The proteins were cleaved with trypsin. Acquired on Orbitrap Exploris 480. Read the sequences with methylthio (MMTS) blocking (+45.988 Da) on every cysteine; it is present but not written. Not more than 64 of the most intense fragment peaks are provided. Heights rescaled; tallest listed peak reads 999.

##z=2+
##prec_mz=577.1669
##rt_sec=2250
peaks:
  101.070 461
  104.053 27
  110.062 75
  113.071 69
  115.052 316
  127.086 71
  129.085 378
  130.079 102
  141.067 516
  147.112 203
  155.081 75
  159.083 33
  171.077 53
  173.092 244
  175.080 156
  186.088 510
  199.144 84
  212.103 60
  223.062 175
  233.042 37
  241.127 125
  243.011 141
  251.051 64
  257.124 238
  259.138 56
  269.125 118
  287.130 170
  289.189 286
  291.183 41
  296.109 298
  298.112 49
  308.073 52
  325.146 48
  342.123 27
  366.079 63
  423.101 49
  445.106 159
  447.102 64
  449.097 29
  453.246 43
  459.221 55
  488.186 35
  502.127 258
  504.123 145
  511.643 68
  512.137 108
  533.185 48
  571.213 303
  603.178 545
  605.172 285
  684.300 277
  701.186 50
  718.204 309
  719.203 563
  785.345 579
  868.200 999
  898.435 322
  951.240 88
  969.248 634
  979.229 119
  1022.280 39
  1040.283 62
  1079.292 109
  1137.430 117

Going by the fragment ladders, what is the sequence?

The neutral mass of the precursor (m/z 577.1669, 2+) is 1152.319 Da.

In the y series, reading runs from the C-terminus and begins at water plus a proton (19.018):
y1 147.112: +128.094 = K
y2 296.109: +148.997 = C(+45.99)
y3 445.106: +148.997 = C(+45.99)
y4 502.127: +57.021 = G
y5 603.178: +101.051 = T
y6 718.204: +115.026 = D
From the final y ion to the full peptide (MH+): 435.12 = residues left unassigned

b ladder (N-terminus first), start = proton (1.007):
b? 115.052: +114.045 = possibly N, or G + G
b? 186.088: +71.036 = A
b? 287.130: +101.042 = T

Between the cleavages of b 287.130 and y 718.204, by the precursor mass: 149.00 = C(+45.99)

That gives {114.045}ATCDTGCCK; these steps do not settle the rest.

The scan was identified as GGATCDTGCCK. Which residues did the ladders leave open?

114.045: GG, 114.043 by calculation
Total: 1152.320 Da calculated, 1152.319 Da from the precursor.

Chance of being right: 99%
Fragment annotation: 603.18 y5, 186.09 b3, 115.05 b2, 718.20 y6, 296.11 y2, 502.13 y4, 147.11 y1, 287.13 b4, 445.11 y3, 269.13 b4-H2O, 1079.29 y10-NH3, 366.08 internal TCD, 259.14 a4, 308.07 internal TGC, 701.19 y6-NH3, 423.10 internal CDTG